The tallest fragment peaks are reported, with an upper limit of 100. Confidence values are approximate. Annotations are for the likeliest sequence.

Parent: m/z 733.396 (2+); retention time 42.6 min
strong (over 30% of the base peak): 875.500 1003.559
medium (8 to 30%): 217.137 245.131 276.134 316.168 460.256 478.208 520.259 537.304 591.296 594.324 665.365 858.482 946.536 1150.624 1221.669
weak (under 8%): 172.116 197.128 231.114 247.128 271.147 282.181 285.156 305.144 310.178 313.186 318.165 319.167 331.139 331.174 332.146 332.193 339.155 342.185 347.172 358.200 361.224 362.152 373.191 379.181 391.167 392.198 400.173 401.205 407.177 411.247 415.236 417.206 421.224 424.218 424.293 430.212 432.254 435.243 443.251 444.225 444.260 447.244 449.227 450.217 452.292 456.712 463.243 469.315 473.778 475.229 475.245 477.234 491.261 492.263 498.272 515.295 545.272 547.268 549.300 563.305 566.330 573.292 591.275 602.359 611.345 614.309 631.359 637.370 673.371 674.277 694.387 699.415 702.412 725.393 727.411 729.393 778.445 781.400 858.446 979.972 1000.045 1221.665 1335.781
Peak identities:
310.18	y2
424.22	y3
537.30	y4
594.32	y5
665.37	y6
778.45	y7
875.50	y8
946.54	y9
473.78	y9^2
1003.56	y10
1150.62	y11
1221.67	y12
611.35	y12^2
245.13	b2
316.17	b3
463.24	b4
520.26	b5
591.30	b6
858.48	y8-NH3
573.29	b6-H2O
217.14	a2
435.24	a4
492.26	a5
563.31	a6
276.13	internal-AFG
282.18	internal-API
285.16	internal-GLN
347.17	internal-AFGA
566.33	internal-PIAGLN
ID: MLAFGAPIAGLNYK
Assignment confidence: 99%
Modified residues: none
Elemental formula: C69H108N16O17S
Theoretical neutral mass: 1464.7799 Da
Explained intensity: 66%
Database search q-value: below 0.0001
From protein: MutT/nudix family hydrolase (CCNA_01184, A0A0H3C7B5)
Protein's organism: Caulobacter vibrioides
Neutral mass: 1464.777 Da

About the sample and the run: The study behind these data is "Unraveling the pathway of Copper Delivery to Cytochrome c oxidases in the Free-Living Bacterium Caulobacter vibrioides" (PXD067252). Sampled organism(s): Caulobacter vibrioides NA1000. Sample conditions: strain: NA1000; material: whole cells. Enzyme used for proteolysis: trypsin. The spectra were recorded on timsTOF Pro.